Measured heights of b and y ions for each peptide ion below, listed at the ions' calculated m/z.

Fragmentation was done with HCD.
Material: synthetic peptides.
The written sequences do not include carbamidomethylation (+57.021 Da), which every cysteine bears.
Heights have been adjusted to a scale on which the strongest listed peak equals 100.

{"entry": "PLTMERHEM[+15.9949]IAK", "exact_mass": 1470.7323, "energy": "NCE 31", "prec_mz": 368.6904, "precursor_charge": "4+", "mz": [147.113, 211.144, 218.150, 289.150, 312.192, 331.234, 332.164, 364.692, 381.176, 387.523, 421.206, 433.221, 450.740, 458.900, 478.269, 497.742, 515.261, 571.260, 580.781, 607.312, 631.305, 728.376, 744.371, 865.435], "RelativeIntensity": [89, 39, 100, 11, 15, 29, 31, 11, 29, 6, 12, 42, 9, 8, 14, 56, 22, 40, 47, 7, 80, 11, 6, 4], "ion": ["y1", "b2", "y2", "b7 3+", "b3", "y3", "b8 3+", "b6 2+", "b9 3+", "y9 3+", "y10 3+", "b7 2+", "y7 2+", "y11 3+", "y4", "b8 2+", "y8 2+", "b9 2+", "y9 2+", "y5", "y10 2+", "b6", "y6", "b7"]}

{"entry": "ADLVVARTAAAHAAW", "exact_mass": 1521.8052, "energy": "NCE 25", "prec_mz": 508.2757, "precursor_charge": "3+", "mz": [187.071, 205.097, 276.134, 300.155, 313.656, 347.171, 363.219, 399.224, 413.743, 449.261, 477.749, 484.230, 498.292, 513.267, 555.267, 562.802, 588.828, 612.336, 624.346, 626.305, 659.865, 668.878, 697.342, 726.391, 798.389, 826.478, 897.515, 968.552, 1025.528, 1039.589, 1124.596], "RelativeIntensity": [14, 5, 2, 24, 1, 1, 1, 7, 1, 1, 2, 3, 1, 18, 2, 100, 4, 62, 5, 3, 4, 37, 1, 13, 1, 1, 1, 1, 1, 1, 1], "ion": ["b2", "y1", "y2", "b3", "y6 2+", "y3", "b7 2+", "b4", "b8 2+", "b9 2+", "y9 2+", "y4", "b5", "y10 2+", "y5", "y11 2+", "b12 2+", "y12 2+", "b13 2+", "y6", "b14 2+", "y13 2+", "y7", "y14 2+", "y8", "b8", "b9", "b10", "y10", "b11", "y11"]}

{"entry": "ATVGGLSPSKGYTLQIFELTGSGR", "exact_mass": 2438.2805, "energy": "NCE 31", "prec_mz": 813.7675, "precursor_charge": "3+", "mz": [173.092, 175.119, 232.140, 319.172, 329.182, 376.194, 386.203, 477.242, 499.287, 586.320, 590.326, 610.320, 610.835, 666.862, 719.368, 730.891, 770.404, 771.402, 787.433, 835.449, 866.437, 878.965, 898.499, 927.491, 955.521, 971.007, 979.521, 1056.060, 1084.571, 1107.579, 1118.584, 1134.105, 1219.632, 1220.663, 1321.711, 1332.716, 1460.774, 1484.774, 1541.796], "RelativeIntensity": [9, 4, 5, 6, 5, 29, 2, 37, 6, 8, 40, 5, 2, 5, 42, 8, 2, 2, 4, 5, 100, 2, 2, 14, 2, 12, 44, 7, 21, 24, 6, 5, 8, 12, 6, 8, 7, 3, 8], "ion": ["b2", "y1", "y2", "y3", "b4", "y4", "b5", "y5", "b6", "b7", "y6", "b13 2+", "y11 2+", "b14 2+", "y7", "b15 2+", "b9", "y14 2+", "b16 2+", "y15 2+", "y8", "y16 2+", "b10", "y17 2+", "b11", "y18 2+", "y9", "y20 2+", "y21 2+", "y10", "b12", "y22 2+", "b13", "y11", "y12", "b14", "b15", "y13", "y14"]}

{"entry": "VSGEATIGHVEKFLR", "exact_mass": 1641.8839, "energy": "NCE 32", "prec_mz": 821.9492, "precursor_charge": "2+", "mz": [175.119, 187.108, 244.129, 288.203, 373.172, 435.271, 444.209, 464.772, 493.283, 545.257, 549.825, 563.366, 600.348, 635.867, 658.341, 678.351, 692.409, 700.388, 715.362, 728.899, 772.415, 791.477, 852.421, 928.536, 951.489, 985.558, 1080.532, 1098.642, 1199.690, 1208.627, 1270.727, 1355.695, 1399.769, 1456.791, 1468.779, 1543.823], "RelativeIntensity": [23, 8, 3, 6, 10, 10, 6, 6, 10, 6, 9, 20, 15, 25, 2, 2, 21, 6, 2, 24, 31, 21, 8, 28, 5, 100, 4, 31, 24, 1, 15, 1, 2, 4, 3, 2], "ion": ["y1", "b2", "b3", "y2", "b4", "y3", "b5", "y7 2+", "y8 2+", "b6", "y9 2+", "y4", "y10 2+", "y11 2+", "b7", "b13 2+", "y5", "y12 2+", "b8", "y13 2+", "y14 2+", "y6", "b9", "y7", "b10", "y8", "b11", "y9", "y10", "b12", "y11", "b13", "y12", "y13", "b14", "y14"]}

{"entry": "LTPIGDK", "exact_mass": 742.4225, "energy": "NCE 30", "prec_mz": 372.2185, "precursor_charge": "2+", "mz": [147.113, 215.139, 262.140, 265.153, 319.161, 432.245, 529.298, 630.346], "RelativeIntensity": [35, 56, 9, 53, 61, 32, 100, 13], "ion": ["y1", "b2", "y2", "y5 2+", "y3", "y4", "y5", "y6"]}

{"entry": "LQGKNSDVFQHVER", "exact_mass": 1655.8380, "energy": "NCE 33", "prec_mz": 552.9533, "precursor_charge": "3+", "mz": [175.119, 242.150, 270.648, 299.171, 304.162, 334.677, 372.188, 403.230, 408.212, 421.722, 427.266, 457.746, 495.256, 515.259, 540.289, 558.775, 559.285, 615.797, 627.815, 668.347, 679.844, 708.355, 741.870, 743.368, 772.384, 815.416, 842.437, 914.484, 989.505, 1029.511, 1116.543, 1117.564, 1230.586], "RelativeIntensity": [29, 37, 28, 7, 23, 5, 6, 43, 23, 1, 1, 23, 1, 17, 100, 11, 8, 30, 2, 56, 14, 79, 2, 20, 5, 51, 13, 17, 4, 12, 16, 11, 15], "ion": ["y1", "b2", "y4 2+", "b3", "y2", "y5 2+", "b7 2+", "y3", "y6 2+", "b8 2+", "b4", "y7 2+", "b9 2+", "y8 2+", "y4", "y9 2+", "b10 2+", "y10 2+", "b11 2+", "y5", "y11 2+", "y12 2+", "b13 2+", "b7", "y13 2+", "y6", "b8", "y7", "b9", "y8", "y9", "b10", "y10"]}

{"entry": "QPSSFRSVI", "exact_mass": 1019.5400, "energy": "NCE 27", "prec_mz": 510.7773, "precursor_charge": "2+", "mz": [132.102, 231.170, 395.696, 398.222, 445.230, 446.748, 474.303, 547.251, 621.372, 708.404, 795.436, 889.453, 892.489], "RelativeIntensity": [62, 7, 2, 4, 30, 12, 26, 3, 42, 27, 100, 3, 8], "ion": ["y1", "y2", "b7 2+", "y7 2+", "b8 2+", "y8 2+", "y4", "b5", "y5", "y6", "y7", "b8", "y8"]}

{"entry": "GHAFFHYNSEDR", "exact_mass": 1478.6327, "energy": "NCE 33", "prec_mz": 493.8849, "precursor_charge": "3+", "mz": [175.119, 195.088, 266.125, 290.146, 349.164, 413.193, 419.188, 460.696, 506.221, 534.231, 560.262, 620.263, 643.283, 697.320, 783.327, 920.386, 1067.454], "RelativeIntensity": [57, 100, 27, 27, 26, 18, 9, 41, 31, 25, 31, 78, 49, 21, 87, 22, 9], "ion": ["y1", "b2", "b3", "y2", "b6 2+", "b4", "y3", "y7 2+", "y4", "y8 2+", "b5", "y5", "y10 2+", "b6", "y6", "y7", "y8"]}

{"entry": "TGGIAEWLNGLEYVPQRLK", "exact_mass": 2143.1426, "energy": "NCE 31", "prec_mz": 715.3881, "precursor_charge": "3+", "mz": [147.113, 159.076, 216.098, 260.197, 321.208, 329.182, 370.742, 400.219, 416.298, 452.274, 516.795, 529.262, 544.357, 573.338, 601.848, 641.409, 658.870, 715.412, 740.478, 808.451, 828.425, 872.973, 903.541, 908.491, 965.033, 993.544, 999.489, 1022.055, 1032.584, 1145.668, 1202.689, 1241.616, 1316.732, 1429.816], "RelativeIntensity": [4, 18, 56, 1, 8, 11, 1, 6, 3, 1, 2, 5, 3, 1, 3, 100, 15, 42, 16, 25, 2, 22, 22, 44, 2, 6, 2, 4, 18, 3, 12, 2, 15, 3], "ion": ["y1", "b2", "b3", "y2", "y5 2+", "b4", "y6 2+", "b5", "y3", "y7 2+", "y8 2+", "b6", "y4", "y9 2+", "y10 2+", "y5", "y11 2+", "y12 2+", "y6", "y13 2+", "b8", "y14 2+", "y7", "y15 2+", "y16 2+", "y17 2+", "b10", "y18 2+", "y8", "y9", "y10", "b12", "y11", "y12"]}